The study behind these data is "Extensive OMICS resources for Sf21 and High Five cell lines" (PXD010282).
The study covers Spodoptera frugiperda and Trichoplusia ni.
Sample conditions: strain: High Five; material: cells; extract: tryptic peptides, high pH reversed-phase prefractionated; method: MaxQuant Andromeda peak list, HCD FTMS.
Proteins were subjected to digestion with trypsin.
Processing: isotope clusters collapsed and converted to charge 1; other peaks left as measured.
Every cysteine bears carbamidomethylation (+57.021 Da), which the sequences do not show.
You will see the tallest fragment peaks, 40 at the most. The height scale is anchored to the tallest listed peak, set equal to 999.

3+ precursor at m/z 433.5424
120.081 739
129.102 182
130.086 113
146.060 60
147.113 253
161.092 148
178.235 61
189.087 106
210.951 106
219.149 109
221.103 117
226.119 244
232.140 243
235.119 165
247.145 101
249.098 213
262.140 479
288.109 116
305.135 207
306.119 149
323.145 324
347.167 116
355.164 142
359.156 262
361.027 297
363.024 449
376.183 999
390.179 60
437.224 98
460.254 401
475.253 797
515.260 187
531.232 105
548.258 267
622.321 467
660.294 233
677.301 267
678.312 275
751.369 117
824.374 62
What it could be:
#1 GQHPQEFVNDK 0.99
Chemical formula: C56H83N17O19; Calculated mass: 1297.6051 Da; Precursor mass error: +0.2 ppm; Bond coverage: 7 of 10; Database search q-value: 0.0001; Source protein: ATP-citrate synthase (LOC113505697, A0A7E5WTZ2); Species: Trichoplusia ni
Matched peaks: 120.081 [immonium F] | 129.102 [y(1)-18] | 130.086 [y(1)-17] | 147.113 [y(1)] | 219.149 [int FV-28] | 226.119 [int PQ] | 235.119 [int HP] | 247.145 [int FV] | 262.140 [y(2)] | 305.135 [b(3)-18] | 306.119 [b(3)-17] | 323.145 [b(3)] | 355.164 [int PQE] | 359.156 [y(3)-17] | 376.183 [y(3)] | 475.253 [y(4)] | 531.232 [b(5)-17] | 548.258 [b(5)] | 622.321 [y(5)] | 677.301 [b(6)] | 751.369 [y(6)] | 824.374 [b(7)]